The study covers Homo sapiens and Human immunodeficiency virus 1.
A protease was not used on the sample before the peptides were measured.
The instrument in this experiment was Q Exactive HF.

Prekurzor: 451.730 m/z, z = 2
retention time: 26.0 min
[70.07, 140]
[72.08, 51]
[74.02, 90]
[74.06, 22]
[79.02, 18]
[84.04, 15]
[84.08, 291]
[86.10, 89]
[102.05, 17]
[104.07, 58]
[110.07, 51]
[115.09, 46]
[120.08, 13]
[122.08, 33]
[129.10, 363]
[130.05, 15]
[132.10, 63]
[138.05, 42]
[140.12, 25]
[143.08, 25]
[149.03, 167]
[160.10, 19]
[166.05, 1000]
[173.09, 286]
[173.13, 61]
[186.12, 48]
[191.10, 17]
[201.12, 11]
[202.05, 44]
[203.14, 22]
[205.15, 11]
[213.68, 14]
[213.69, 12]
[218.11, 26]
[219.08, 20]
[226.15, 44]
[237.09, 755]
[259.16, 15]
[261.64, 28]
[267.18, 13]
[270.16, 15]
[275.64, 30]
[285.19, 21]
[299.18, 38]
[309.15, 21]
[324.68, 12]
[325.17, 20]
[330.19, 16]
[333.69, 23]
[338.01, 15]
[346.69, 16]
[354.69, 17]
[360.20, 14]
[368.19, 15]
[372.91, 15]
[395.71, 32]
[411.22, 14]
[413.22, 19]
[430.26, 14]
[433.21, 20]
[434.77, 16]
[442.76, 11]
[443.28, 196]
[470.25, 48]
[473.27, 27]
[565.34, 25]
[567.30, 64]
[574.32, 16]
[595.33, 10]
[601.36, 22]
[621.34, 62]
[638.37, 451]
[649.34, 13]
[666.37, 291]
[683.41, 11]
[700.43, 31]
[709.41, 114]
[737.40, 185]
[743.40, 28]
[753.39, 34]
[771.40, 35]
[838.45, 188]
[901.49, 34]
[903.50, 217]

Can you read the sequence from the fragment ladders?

For precursor m/z 451.730 and charge 2+: neutral mass 901.445 Da.

y series, read from the C-terminus, beginning at water plus a proton (19.018):
y1 166.05: +147.03 = M(+15.99)
y2 237.09: +71.04 = A
y4 433.21: +196.12 = a gap consistent with P + V
From the final y ion to the full peptide (MH+): 469.24 = a stretch of undetermined residues

b ladder, read from the N-terminal end, beginning with a proton (1.007):
b2 143.08: +142.07 = a gap consistent with A + A
b3 299.18: +156.10 = R
b4 413.22: +114.04 = N
b5 470.25: +57.03 = G
b6 567.30: +97.05 = P
b7 666.37: +99.07 = V
b8 737.40: +71.03 = A
How far from the last b ion to MH+ minus water? 147.04 = M(+15.99)

That gives [gap 142.07]RNGPVAM(ox); these steps do not settle the rest.

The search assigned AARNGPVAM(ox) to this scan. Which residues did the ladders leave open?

142.07 Da is AA, whose residues add up to 142.074.
Peptide mass: 901.444 Da (calculated).

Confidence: very strong, 99%
Peak labels:
m/z 70.07: imm P
m/z 72.08: imm V
m/z 102.05: y1-CH4SO
m/z 115.09: a2
m/z 143.08: b2
m/z 166.05: y1
m/z 173.09: y2-CH4SO
m/z 219.08: y2-H2O
m/z 237.09: y2
m/z 275.64: b6-NH3^2
m/z 299.18: b3
m/z 324.68: b7-H2O^2
m/z 325.17: b7-NH3^2
m/z 333.69: b7^2
m/z 360.20: b8-H2O^2
m/z 368.19: internal NGPV
m/z 413.22: b4
m/z 433.21: y4
m/z 470.25: b5
m/z 567.30: b6
m/z 638.37: a7
m/z 649.34: b7-NH3
m/z 666.37: b7
m/z 709.41: a8
m/z 737.40: b8